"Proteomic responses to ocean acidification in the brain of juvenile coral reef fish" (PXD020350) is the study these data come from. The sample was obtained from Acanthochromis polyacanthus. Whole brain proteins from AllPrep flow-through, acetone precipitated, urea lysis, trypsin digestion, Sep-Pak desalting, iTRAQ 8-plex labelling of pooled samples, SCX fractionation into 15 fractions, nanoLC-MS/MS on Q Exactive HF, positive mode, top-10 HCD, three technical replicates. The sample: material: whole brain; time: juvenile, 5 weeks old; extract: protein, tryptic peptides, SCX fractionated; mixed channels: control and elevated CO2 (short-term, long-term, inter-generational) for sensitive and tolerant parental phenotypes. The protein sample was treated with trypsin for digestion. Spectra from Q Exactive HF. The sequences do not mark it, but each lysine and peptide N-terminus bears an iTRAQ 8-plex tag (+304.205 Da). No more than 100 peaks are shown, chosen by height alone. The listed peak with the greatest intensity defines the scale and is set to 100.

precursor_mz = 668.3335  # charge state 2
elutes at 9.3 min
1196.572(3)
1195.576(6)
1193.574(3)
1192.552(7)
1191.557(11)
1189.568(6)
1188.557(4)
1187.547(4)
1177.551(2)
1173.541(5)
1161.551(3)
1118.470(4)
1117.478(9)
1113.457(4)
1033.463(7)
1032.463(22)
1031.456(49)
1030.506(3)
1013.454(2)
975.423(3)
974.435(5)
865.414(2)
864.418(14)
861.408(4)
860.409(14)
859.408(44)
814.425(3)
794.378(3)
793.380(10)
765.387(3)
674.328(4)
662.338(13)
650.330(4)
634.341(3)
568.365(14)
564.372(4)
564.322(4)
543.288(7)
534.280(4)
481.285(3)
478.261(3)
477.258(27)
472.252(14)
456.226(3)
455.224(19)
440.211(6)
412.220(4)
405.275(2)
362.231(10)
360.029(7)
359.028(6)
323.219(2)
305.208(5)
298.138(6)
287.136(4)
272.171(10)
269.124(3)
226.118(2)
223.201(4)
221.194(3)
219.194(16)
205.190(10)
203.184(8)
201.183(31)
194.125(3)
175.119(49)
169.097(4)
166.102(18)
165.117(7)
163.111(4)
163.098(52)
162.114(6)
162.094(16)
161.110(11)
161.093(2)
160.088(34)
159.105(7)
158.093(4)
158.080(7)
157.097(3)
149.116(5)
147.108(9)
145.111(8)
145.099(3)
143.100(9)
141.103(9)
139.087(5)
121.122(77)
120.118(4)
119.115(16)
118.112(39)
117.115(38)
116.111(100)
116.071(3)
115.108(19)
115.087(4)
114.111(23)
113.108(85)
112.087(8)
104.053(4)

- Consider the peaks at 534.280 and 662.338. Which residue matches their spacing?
  Measured gap 128.058 versus residue mass 128.059: a match to glutamine (Q).

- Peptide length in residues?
  Length: 10 residues.

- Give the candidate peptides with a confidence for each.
  GDGQMAPAER [0.99]

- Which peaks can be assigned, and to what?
  y1 = 175.119; y4 = 472.252; y5 = 543.288; y6 = 674.328; y8 = 859.408; y9 = 974.435; b1 = 362.231; b2 = 477.258; b3 = 534.280; b4 = 662.338; b5 = 793.380; b6 = 864.418; b9 = 1161.551; y1-NH3 = 158.093; y2-NH3 = 287.136; y4-NH3 = 455.224; a5 = 765.387; PAE internal = 298.138; imm. M = 104.053; imm. R-NH3 = 112.087; reporter ion = 113.108; reporter ion = 114.111; reporter ion = 115.108; reporter ion = 116.111; reporter ion = 117.115; reporter ion = 118.112; reporter ion = 119.115; reporter ion = 120.118; reporter ion = 121.122; y4-NH3 iso1 = 456.226; b2 iso1 = 478.261; b5 iso1 = 794.378; y8 iso1 = 860.409; y8 iso2 = 861.408; b6 iso1 = 865.414